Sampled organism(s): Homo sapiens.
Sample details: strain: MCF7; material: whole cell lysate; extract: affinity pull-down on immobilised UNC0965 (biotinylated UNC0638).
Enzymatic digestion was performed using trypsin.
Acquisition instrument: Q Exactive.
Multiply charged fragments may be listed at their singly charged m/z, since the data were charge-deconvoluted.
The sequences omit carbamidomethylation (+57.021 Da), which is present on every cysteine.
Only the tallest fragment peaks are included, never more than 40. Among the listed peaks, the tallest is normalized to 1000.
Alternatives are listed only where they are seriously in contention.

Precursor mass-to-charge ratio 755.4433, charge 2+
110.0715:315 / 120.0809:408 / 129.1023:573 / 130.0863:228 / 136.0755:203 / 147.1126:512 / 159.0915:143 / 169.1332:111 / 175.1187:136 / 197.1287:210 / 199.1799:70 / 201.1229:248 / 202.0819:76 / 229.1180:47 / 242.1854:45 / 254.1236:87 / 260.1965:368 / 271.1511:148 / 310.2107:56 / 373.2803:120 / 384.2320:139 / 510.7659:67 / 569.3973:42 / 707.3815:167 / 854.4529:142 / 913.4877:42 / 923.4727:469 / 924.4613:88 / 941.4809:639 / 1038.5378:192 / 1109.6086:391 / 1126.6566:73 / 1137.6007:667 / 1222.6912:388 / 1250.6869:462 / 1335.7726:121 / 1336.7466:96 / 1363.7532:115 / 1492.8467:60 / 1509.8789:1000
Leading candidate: NRLPPEFSPVIIK (99%)
Modifications: none | Theoretical neutral mass: 1508.8715 Da | Matched intensity: 83% | Cleavages seen: 9 of 12 | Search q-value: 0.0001 | From protein: Constitutive coactivator of PPAR-gamma-like protein 1 (FAM120A, Q9NZB2) | Organism: Homo sapiens | Observed mass: 1508.872 Da | Order not fixed by the main ion series: N1-R2, P4-E6
Assignments:
* 147.1126 = y1
* 260.1965 = y2
* 373.2803 = y3
* 569.3973 = y5
* 1126.6566 = y10
* 271.1511 = b2
* 384.2320 = b3
* 707.3815 = b6
* 854.4529 = b7
* 941.4809 = b8
* 1038.5378 = b9
* 1137.6007 = b10
* 1250.6869 = b11
* 129.1023 = y1-H2O
* 130.0863 = y1-NH3
* 242.1854 = y2-H2O
* 1109.6086 = y10-NH3
* 1222.6912 = y11-NH3
* 254.1236 = b2-NH3
* 923.4727 = b8-H2O
* 924.4613 = b8-NH3
* 510.7659 = b9-H2O++
* 913.4877 = a8
* 1509.8789 = p
* 169.1332 = PV-CO internal
* 197.1287 = PV internal
* 310.2107 = PVI internal
* 120.0809 = Imm-F